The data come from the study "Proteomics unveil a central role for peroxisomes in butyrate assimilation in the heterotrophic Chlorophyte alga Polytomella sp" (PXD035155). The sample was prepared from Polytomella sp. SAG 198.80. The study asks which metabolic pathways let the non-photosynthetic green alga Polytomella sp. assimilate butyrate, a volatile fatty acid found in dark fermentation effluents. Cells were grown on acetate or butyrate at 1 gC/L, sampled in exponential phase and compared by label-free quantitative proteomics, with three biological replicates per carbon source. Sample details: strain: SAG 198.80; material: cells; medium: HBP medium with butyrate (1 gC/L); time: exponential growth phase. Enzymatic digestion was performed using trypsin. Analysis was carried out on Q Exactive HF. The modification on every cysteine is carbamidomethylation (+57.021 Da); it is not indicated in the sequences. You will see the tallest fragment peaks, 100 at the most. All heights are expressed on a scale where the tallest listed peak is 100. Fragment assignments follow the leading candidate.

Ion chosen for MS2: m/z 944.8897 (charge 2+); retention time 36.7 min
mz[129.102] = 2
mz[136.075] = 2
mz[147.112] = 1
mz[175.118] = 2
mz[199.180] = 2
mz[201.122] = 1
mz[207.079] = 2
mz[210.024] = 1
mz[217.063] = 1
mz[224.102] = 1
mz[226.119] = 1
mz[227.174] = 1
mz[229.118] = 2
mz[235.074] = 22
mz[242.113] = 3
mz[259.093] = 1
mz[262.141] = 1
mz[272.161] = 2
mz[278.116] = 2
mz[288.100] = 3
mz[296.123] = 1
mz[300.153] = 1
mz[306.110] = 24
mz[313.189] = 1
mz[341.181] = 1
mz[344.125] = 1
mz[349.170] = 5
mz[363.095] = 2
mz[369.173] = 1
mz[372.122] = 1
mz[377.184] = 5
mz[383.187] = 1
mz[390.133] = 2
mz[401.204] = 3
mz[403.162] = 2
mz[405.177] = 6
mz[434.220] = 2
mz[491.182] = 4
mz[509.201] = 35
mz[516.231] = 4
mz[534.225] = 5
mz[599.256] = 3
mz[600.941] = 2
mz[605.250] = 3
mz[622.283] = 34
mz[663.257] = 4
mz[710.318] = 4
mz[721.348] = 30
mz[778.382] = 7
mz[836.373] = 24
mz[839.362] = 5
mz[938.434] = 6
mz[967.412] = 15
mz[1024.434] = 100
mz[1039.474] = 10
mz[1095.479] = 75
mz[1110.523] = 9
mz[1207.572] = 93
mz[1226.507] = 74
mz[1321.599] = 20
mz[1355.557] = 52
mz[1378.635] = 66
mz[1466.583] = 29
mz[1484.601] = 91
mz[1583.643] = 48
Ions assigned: y1 +K 147.112 | y2 +D 262.141 | y3 +S 349.170 | y4 +C 509.201 | y5 +L 622.283 | y6 +V 721.348 | y7 +D 836.373 | y8 +M 967.412 | y9 +G 1024.434 | y10 +A 1095.479 | y11 +M 1226.507 | y12 +E 1355.557 | y13 +E 1484.601 | y14 +V 1583.643 | b2 +M[Oxidation]S 235.074 | b3 +A 306.110 | b4 +V 405.177 | b5 +E 534.225 | b6 +E 663.257 | y1-H2O 129.102 | y4-H2O 491.182 | y5-NH3 605.250 | y13-H2O 1466.583 | b2-H2O 217.063 | b3-CH4SO 242.113 | b3-H2O 288.100 | b4-CH4SO 341.181 | a2 207.079 | a3 278.116 | a4 377.184 | VE-CO internal 201.122 | VE internal 229.118 | EE internal 259.093 | AVE internal 300.153 | CSD internal 363.095 | EEM-H2O internal 372.122 | EEM internal 390.133 | GMDV internal 403.162
Ranking:
* M[Oxidation]SAVEEMAGMDVLCSDK (0.99)
PTMs: oxidation on M1; Elemental formula: C74H125N19O30S4; Calculated mass: 1887.7723 Da